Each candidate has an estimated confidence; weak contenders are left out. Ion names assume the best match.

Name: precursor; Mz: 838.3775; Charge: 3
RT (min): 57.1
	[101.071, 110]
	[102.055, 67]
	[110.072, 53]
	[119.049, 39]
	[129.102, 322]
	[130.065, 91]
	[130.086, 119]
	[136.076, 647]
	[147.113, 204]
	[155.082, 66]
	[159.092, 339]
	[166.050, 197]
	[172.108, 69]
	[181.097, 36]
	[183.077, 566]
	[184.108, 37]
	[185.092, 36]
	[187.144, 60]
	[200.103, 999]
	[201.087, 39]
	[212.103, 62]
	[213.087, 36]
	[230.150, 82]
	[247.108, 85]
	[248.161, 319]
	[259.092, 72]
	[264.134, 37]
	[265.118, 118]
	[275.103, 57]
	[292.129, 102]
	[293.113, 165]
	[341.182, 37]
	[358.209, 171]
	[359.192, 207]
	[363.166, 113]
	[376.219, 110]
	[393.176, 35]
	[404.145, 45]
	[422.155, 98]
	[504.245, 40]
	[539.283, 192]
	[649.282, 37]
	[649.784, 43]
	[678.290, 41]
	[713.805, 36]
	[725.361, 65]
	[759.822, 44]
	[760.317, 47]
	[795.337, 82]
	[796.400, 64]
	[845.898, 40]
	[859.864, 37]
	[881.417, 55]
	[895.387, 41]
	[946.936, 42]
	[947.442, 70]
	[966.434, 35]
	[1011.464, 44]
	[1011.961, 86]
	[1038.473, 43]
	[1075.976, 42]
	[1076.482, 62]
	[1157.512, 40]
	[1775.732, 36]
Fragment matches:
- 147.113: y1
- 248.161: y2
- 376.219: y3
- 539.283: y4
- 725.361: y5
- 796.400: y6
- 845.898: y14^2
- 881.417: y15^2
- 946.936: y16^2
- 1011.464: y17^2
- 1075.976: y18^2
- 1157.512: y19^2
- 200.103: b2
- 363.166: b3
- 129.102: y1-H2O
- 130.086: y1-NH3
- 230.150: y2-H2O
- 358.209: y3-H2O
- 359.192: y3-NH3
- 183.077: b2-NH3
- 172.108: a2
- 201.087: int. AE
- 259.092: int. EE
- 264.134: int. QY-CO
- 265.118: int. YE-CO
- 275.103: int. YE-H2O
- 292.129: int. QY
- 293.113: int. YE
- 393.176: int. YQT
- 404.145: int. YEE-H2O
- 422.155: int. YEE
- 101.071: immonium Q
- 102.055: immonium E
- 110.072: immonium H
- 136.076: immonium Y
- 159.092: immonium W
- 947.442: y16^2+i
- 1011.961: y17^2+i
- 1076.482: y18^2+i
Suggested sequence: AQYEEMANHSRAEAEAWYQTK
Match confidence: very high, 99%
Elemental formula: C108H157N31O37S | Matched intensity: 82% | Bond coverage: 12 of 20 | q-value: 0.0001 | Protein: Keratin, type II cytoskeletal 7 (Krt7, Q9DCV7) | Residues: 260-280 | Precursor neutral mass: 2512.111 Da | Stretches of unproven order: A1-Q2, N8-E15

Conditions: The analysed material came from Mus musculus. Recorded for this sample: fraction: SAX fraction pH 3. Digestion: trypsin. Tandem mass spectra were obtained by HCD.